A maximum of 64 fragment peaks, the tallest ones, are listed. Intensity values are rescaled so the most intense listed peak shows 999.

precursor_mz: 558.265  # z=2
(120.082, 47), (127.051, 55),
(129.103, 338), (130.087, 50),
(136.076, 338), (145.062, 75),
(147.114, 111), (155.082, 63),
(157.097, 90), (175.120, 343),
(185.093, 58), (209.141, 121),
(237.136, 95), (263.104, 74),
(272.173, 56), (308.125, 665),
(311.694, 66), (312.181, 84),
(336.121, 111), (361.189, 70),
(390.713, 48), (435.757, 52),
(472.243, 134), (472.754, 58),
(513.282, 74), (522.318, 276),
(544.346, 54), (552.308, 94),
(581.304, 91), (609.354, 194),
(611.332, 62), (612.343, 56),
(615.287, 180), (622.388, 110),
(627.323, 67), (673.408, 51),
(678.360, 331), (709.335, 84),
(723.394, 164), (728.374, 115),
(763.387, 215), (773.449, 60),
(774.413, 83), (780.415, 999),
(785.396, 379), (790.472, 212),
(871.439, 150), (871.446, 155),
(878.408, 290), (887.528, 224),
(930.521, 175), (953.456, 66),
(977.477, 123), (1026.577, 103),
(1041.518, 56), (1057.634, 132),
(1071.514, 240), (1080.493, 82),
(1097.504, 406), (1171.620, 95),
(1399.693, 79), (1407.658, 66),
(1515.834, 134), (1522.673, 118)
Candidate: (+57.02)-DYGNSPLHR
Estimated confidence: 70%
Alternative assignments: D(+57.02)YGNSPLHR [20%]
Too few site-determining ions to place the modification firmly.
Protein match: Polypyrimidine tract-binding protein 1 (PTBP1, P26599); Position in protein: 455-463; Organism: Homo sapiens; Observed mass: 1114.515 Da
Fragment annotation for the leading candidate:
(120.082, 47) = none, (127.051, 55) = none,
(129.103, 338) = none, (130.087, 50) = none,
(136.076, 338) = imm. Y, (145.062, 75) = a1,
(147.114, 111) = none, (155.082, 63) = none,
(157.097, 90) = none, (175.120, 343) = y1,
(185.093, 58) = none, (209.141, 121) = none,
(237.136, 95) = none, (263.104, 74) = none,
(272.173, 56) = none, (308.125, 665) = a2,
(311.694, 66) = none, (312.181, 84) = y2,
(336.121, 111) = b2, (361.189, 70) = none,
(390.713, 48) = y7²⁺, (435.757, 52) = none,
(472.243, 134) = y8²⁺, (472.754, 58) = none,
(513.282, 74) = none, (522.318, 276) = y4,
(544.346, 54) = none, (552.308, 94) = none,
(581.304, 91) = none, (609.354, 194) = y5,
(611.332, 62) = none, (612.343, 56) = none,
(615.287, 180) = none, (622.388, 110) = none,
(627.323, 67) = none, (673.408, 51) = none,
(678.360, 331) = none, (709.335, 84) = none,
(723.394, 164) = y6, (728.374, 115) = none,
(763.387, 215) = y7-NH3, (773.449, 60) = none,
(774.413, 83) = none, (780.415, 999) = y7,
(785.396, 379) = none, (790.472, 212) = none,
(871.439, 150) = none, (871.446, 155) = none,
(878.408, 290) = none, (887.528, 224) = none,
(930.521, 175) = none, (953.456, 66) = none,
(977.477, 123) = none, (1026.577, 103) = none,
(1041.518, 56) = none, (1057.634, 132) = none,
(1071.514, 240) = none, (1080.493, 82) = none,
(1097.504, 406) = none, (1171.620, 95) = none,
(1399.693, 79) = none, (1407.658, 66) = none,
(1515.834, 134) = none, (1522.673, 118) = none

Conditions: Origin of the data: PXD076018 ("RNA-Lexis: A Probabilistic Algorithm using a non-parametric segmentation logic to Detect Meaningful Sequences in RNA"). The analysed material came from Homo sapiens. Digestion: trypsin. MS used: Orbitrap Exploris 480. Charge deconvolution was applied to those fragments whose charge was readable.